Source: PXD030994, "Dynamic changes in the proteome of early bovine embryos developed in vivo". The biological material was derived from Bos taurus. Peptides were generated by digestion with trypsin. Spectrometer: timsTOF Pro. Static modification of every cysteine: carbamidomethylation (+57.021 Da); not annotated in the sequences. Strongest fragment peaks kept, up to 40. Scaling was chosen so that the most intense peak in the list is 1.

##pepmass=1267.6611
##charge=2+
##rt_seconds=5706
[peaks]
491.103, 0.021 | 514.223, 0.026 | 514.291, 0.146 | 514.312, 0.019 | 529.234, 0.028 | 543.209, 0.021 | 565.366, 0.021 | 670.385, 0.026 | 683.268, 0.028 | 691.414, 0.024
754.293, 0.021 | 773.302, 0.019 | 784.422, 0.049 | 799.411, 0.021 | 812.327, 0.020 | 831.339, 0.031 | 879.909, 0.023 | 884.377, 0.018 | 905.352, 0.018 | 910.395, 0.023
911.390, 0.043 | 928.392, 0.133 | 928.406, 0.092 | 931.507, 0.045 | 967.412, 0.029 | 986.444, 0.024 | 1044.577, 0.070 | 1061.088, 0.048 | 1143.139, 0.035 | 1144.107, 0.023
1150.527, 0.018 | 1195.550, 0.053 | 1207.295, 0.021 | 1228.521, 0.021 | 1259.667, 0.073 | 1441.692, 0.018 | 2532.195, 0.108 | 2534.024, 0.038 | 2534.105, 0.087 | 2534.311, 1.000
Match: SYYEQTGVGPLPVVLFNGVPLER
Reliability: highly likely
Modified residues: none
Elemental formula: C118H180N28O34
Precursor error: -5.5 ppm
From protein: UDP-glucose ceramide glucosyltransferase-like 1 (UGGT1, A0AAA9TE87)
Protein's organism: Bos taurus
Fragment matches:
514.291 y(4)
543.209 b(4)
670.385 y(6)
754.293 b(6)-H2O
784.422 y(7)
910.395 b(8)-H2O
911.390 b(8)-NH3
928.406 b(8)
931.507 y(8)
967.412 b(9)-H2O
1044.577 y(9)
1061.088 y(20)++
1195.550 b(11)
2534.311 parent